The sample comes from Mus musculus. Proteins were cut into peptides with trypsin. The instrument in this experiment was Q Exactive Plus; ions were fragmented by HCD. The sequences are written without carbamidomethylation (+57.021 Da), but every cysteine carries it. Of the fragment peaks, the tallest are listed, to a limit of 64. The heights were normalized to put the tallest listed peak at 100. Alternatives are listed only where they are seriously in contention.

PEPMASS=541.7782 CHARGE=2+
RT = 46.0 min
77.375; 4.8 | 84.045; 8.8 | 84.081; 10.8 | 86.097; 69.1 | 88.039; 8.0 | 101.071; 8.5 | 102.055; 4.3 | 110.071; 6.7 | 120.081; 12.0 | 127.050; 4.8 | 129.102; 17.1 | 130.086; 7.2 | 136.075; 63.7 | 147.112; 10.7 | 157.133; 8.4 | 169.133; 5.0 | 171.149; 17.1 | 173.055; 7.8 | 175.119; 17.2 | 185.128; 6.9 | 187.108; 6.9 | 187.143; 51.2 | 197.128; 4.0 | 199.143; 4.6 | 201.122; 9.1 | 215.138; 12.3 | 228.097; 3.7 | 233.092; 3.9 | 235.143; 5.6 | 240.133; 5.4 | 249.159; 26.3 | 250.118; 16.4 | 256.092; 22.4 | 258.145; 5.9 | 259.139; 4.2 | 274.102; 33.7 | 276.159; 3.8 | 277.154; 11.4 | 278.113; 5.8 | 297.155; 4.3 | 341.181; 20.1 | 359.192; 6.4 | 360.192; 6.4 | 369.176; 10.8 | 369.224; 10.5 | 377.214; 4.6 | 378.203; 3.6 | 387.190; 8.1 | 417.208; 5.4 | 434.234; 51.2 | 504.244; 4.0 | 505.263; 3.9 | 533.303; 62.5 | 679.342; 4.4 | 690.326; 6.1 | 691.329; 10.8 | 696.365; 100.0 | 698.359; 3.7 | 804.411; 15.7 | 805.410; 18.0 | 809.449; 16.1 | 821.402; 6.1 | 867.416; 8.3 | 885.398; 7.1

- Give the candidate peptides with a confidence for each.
  GDTLYVGTTR 99%

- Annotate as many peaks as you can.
  86.097 = immonium L/I, 88.039 = immonium D, 136.075 = immonium Y, 173.055 = b2+, 175.119 = y1+, 187.143 = int TL-CO, 197.128 = int TL-H2O, 215.138 = int TL, 240.133 = int VGT-H2O, 249.159 = int LY-CO, 256.092 = b3-H2O+, 258.145 = int VGT, 259.139 = y2-NH3+, 274.102 = b3+, 277.154 = int LY, 359.192 = a4+, 360.192 = int TLY-H2O, 369.176 = b4-H2O+, 377.214 = y3+, 378.203 = int TLY, 387.190 = b4+, 417.208 = y4-NH3+, 434.234 = y4+, 533.303 = y5+, 679.342 = y6-NH3+, 696.365 = y6+, 809.449 = y7+

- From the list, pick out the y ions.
  y1, y3, y4, y5, y6 and y7.

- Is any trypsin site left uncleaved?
  No, none.